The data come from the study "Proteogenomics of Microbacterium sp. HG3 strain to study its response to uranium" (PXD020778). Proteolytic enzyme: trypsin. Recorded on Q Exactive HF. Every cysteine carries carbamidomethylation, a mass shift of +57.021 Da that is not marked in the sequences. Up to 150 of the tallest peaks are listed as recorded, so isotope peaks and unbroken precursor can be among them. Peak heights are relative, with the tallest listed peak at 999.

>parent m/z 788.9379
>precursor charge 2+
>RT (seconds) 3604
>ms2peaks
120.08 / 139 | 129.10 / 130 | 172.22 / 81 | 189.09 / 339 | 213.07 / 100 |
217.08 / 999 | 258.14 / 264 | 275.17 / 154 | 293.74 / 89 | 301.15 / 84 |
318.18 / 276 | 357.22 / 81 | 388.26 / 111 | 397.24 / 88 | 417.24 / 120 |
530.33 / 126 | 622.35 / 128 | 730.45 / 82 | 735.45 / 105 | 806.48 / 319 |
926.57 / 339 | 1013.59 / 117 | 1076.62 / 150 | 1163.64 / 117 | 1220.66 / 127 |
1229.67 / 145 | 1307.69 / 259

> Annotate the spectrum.
m/z 275.17: y2
m/z 388.26: y3
m/z 622.35: y5
m/z 735.45: y6
m/z 806.48: y7
m/z 1076.62: y10
m/z 1163.64: y11
m/z 1220.66: y12
m/z 1307.69: y13
m/z 357.22: b4
m/z 258.14: y2-NH3
m/z 129.10: a2

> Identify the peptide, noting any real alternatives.
VGISGSGNVAIYAIQK (99%)
Probable second peptide in the scan: SEMSESPVTVIVNGK, 2+, precursor 788.90. Ions: b2 217.08, y3 318.18, y4 417.24, y5 530.33, y7 730.45, y9 926.57, y12 1229.67